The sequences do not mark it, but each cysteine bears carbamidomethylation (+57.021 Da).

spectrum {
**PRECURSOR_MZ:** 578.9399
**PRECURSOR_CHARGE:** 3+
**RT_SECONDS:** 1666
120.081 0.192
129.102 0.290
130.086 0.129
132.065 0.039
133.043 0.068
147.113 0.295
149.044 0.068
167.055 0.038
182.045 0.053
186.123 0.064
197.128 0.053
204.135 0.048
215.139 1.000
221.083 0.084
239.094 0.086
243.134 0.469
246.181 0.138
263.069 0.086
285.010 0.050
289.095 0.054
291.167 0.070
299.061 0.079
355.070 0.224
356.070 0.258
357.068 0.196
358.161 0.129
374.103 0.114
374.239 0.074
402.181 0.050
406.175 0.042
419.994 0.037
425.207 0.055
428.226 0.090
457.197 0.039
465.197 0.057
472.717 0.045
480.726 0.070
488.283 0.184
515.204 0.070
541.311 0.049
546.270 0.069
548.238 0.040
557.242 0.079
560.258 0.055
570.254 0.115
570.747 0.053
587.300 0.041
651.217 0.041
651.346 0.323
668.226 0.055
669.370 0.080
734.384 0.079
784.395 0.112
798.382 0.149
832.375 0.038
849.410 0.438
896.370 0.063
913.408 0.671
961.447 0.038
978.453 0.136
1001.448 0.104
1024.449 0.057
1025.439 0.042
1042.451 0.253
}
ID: GKCQLFGCDGALHSGK - 0.99
Modified residues: only the fixed ones; Formula: C72H115N23O23S2; Theoretical neutral mass: 1733.7978 Da; Mass error: +0.1 ppm; Matched intensity: 20%; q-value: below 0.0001; Taxon: Dicentrarchus labrax; Residues the ladder does not order: G1-K2, C3-L5, G10-A11
Peak annotations:
y1 147.113
y2 204.135
y3 291.167
y4 428.226
y5 541.311
y7 669.370
y8 784.395
y9(2+) 472.717
y10 1001.448
b2 186.123
b5 587.300
y1-H2O 129.102
y1-NH3 130.086
imm. F 120.081
imm. C(cam) 133.043
Another precursor seems to contribute: LEDM[+15.9949]YNQVK, charge 2, m/z 578.27; its peaks: b2 243.134, y2 246.181, b3 358.161, y3 374.239, y4 488.283, y5 651.346, y6 798.382, y7 913.408, y8 1042.451

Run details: Origin (species): Dicentrarchus labrax. Experimental condition: material: blood serum. Protease for the digest: trypsin. The mass spectrometer used for acquisition was Orbitrap Exploris 480.